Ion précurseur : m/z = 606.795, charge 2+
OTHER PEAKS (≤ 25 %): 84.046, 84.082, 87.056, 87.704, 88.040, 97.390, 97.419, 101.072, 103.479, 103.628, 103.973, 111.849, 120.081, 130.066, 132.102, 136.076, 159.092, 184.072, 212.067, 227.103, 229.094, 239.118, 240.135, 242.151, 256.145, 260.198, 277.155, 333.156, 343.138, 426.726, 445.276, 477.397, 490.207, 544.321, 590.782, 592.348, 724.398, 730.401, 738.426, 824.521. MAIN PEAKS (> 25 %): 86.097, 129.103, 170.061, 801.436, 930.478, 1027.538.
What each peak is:
84.046: imm(Q-NH3)
84.082: imm(K-NH3)
86.097: imm(L/I)
87.056: a1
101.072: imm(Q)
120.081: imm(F)
132.102: y1
212.067: b2-NH3
229.094: b2
260.198: y2
333.156: internal-FGQ
343.138: b3
445.276: y4
490.207: b4
592.348: y5
Best candidate: NNNFMFGQKL (high)
Mods: none | Calculated mass: 1211.5757 Da | Share of listed intensity explained: 30% | Organism: Homo sapiens | Observed mass: 1211.575 Da | Order not shown by the fragments: G7-Q8
Likely co-fragmented peptide: WPEAWRQQL, charge 2, m/z 607.31; its peaks: y4 544.321, y5 730.401, y6 801.436, y7 930.478, y8 1027.538

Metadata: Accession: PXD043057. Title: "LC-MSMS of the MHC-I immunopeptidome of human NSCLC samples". Sample: Homo sapiens. The sample: material: lung tumor tissue; clinical group: non-small cell lung carcinoma; extract: MHC class I immunoprecipitation (W6/32), eluted peptides. Digestion enzyme: none used. Instrument: orbitrap.